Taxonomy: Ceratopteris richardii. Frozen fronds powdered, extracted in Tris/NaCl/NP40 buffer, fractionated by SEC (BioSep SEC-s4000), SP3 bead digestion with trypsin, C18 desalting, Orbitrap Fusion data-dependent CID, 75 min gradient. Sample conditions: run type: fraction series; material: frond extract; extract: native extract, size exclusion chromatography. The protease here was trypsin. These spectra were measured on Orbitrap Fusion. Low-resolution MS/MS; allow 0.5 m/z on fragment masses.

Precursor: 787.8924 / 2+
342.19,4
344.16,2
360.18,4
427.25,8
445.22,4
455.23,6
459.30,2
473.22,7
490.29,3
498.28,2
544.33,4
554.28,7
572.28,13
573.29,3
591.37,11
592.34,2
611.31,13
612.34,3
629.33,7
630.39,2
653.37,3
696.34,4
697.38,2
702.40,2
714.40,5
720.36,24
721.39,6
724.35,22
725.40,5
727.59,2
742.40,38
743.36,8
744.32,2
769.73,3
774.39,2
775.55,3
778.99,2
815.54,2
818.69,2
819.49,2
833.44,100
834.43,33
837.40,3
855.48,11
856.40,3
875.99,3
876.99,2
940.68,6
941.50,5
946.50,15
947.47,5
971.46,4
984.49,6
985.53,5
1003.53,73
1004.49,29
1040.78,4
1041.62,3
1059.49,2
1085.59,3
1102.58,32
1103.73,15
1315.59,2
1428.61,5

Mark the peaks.
342.19 [b3-H2O+] | 360.18 [b3+] | 445.22 [a4+] | 455.23 [b4-H2O+] | 490.29 [y4+] | 544.33 [a5+] | 554.28 [b5-H2O+] | 572.28 [b5+] | 591.37 [y5+] | 592.34 [y5+ iso1] | 611.31 [b6-H2O+] | 612.34 [b6-H2O+ iso1] | 629.33 [b6+] | 630.39 [b6+ iso1] | 702.40 [y6-H2O+] | 720.36 [y6+] | 721.39 [y6+ iso1] | 724.35 [b7-H2O+] | 725.40 [b7-H2O+ iso1] | 742.40 [b7+] | 743.36 [b7+ iso1] | 778.99 [prec-H2O++] | 815.54 [y7-H2O+] | 833.44 [y7+] | 834.43 [y7+ iso1] | 837.40 [b8-H2O+] | 855.48 [b8+] | 856.40 [b8+ iso1] | 946.50 [y8+] | 947.47 [y8+ iso1] | 984.49 [b9+] | 1003.53 [y9+] | 1004.49 [y9+ iso1] | 1102.58 [y10+] | 1103.73 [y10+ iso1] | 1315.59 [b12+] | 1428.61 [b13+]

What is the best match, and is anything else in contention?
#1 EDDIVGILETDDIK (0.99)

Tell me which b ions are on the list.
b3, b5, b6, b7, b8, b9, b12 and b13.